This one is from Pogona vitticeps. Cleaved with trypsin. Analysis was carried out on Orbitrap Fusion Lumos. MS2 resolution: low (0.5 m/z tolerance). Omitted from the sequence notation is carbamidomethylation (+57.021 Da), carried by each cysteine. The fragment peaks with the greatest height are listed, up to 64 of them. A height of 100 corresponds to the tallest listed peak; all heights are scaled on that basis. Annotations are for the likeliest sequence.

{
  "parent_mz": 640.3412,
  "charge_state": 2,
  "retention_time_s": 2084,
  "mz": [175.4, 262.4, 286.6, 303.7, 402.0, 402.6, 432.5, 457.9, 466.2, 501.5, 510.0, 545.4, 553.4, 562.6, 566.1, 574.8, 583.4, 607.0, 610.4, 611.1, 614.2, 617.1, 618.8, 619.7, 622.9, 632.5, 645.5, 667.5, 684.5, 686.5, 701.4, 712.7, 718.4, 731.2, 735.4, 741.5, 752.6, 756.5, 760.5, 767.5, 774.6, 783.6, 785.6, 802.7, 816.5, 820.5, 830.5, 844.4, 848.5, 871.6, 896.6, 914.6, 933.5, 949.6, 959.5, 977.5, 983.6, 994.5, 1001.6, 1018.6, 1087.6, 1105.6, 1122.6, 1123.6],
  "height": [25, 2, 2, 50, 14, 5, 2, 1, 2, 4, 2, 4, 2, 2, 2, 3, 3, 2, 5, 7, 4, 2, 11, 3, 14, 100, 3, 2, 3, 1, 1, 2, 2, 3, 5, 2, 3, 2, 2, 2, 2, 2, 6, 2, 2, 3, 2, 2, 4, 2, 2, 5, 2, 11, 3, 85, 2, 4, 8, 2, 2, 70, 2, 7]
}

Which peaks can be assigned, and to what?
y3 = 432.5, y4 = 545.4, y6 = 802.7, y6++ = 402.0, y8++ = 510.0, y9++ = 583.4, b7 = 735.4, b8 = 848.5, b9 = 977.5, b10 = 1105.6, y5-NH3 = 684.5, y6-NH3 = 785.6, y7-NH3 = 914.6, y8-NH3 = 1001.6, b7-NH3 = 718.4, b8-H2O = 830.5, b9-H2O = 959.5, b10-H2O = 1087.6, a8 = 820.5, a9 = 949.6

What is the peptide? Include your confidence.
GGFSETRIEKR
How sure: 0.99
Other possibilities: none in contention

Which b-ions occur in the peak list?
b7, b8, b9 and b10.

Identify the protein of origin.
Band 4.1-like protein 1 isoform X1 (EPB41L1, A0ABM5G606), residues 1840 to 1850.

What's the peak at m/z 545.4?
m/z 545.4 is identified as y4, representing the last 4 residues (IEKR), charge 1+.

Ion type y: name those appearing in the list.
y3, y4, y6, y8 and y9.